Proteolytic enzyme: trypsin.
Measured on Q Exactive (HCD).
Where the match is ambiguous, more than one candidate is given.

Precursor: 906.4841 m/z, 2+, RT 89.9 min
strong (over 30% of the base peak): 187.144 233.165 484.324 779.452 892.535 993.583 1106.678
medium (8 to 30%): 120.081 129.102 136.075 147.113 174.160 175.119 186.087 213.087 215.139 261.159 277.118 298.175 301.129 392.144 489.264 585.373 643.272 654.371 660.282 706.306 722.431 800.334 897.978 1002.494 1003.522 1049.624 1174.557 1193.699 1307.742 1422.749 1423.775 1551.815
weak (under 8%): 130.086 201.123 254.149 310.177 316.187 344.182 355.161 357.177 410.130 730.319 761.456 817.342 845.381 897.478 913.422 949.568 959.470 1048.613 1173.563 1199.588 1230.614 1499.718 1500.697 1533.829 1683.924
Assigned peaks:
120.081	immonium F
175.119	y1
187.144	internal-LT-CO
201.123	internal-SL
215.139	internal-LT
233.165	a2
261.159	b2
277.118	internal-FE
392.144	internal-FED
484.324	y4
585.373	y5
654.371	y12++
706.306	b6
722.431	y6
779.452	y7
892.535	y8
897.478	parent-H2O++
897.978	parent-NH3++
993.583	y9
1106.678	y10
1193.699	y11
1307.742	y12
1551.815	y14
First choice: IFEDNSLTIGHTPLVR
How sure: 99%
Modifications: none
Calculated mass: 1810.9577 Da
Error: -2.3 ppm
Intensity explained: 61%